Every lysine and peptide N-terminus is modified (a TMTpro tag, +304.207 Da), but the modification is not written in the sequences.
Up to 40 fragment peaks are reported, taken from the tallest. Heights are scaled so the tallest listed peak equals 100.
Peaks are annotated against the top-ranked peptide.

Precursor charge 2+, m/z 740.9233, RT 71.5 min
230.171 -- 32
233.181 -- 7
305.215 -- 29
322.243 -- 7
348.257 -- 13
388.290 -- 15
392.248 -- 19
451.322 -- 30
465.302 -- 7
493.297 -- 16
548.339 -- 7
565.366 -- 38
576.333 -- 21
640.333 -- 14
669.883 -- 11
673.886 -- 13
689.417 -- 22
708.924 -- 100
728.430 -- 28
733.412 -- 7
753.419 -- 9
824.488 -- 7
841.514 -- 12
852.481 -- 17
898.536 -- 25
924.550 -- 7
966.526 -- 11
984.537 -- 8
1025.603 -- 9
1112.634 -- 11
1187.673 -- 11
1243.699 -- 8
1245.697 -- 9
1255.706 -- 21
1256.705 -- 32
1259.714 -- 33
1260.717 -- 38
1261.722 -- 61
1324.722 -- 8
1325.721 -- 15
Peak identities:
mz,ion
451.322,y1 +K
565.366,y2 +N
728.430,y3 +Y
841.514,y4 +L
392.248,b1 +S
493.297,b2 +T
640.333,b3 +M[+15.9949]
753.419,b4 +L
548.339,y2-NH3
824.488,y4-NH3
924.550,y5-CH4SO
1025.603,y6-CH4SO
576.333,b3-CH4SO
689.417,b4-CH4SO
852.481,b5-CH4SO
966.526,b6-CH4SO
465.302,a2
708.924,parent-CH4SO(2+)
305.215,whole tag
Peptide call: STM[+15.9949]LYNK
Reliability: 0.99
Monoisotopic mass: 1479.8252 Da | Precursor error: +4.6 ppm | Intensity explained: 51% | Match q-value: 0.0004 | From protein: PC4 and SFRS1-interacting protein (Psip1, Q99JF8) | Position in protein: 414-420 | Organism: Mus musculus

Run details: The sample analysed here came from Mus musculus. Experimental condition: run type: fraction series; material: cerebellum; fraction: 20. Digestion protease: trypsin. Instrument: Orbitrap Exploris 480 (fragmentation by HCD).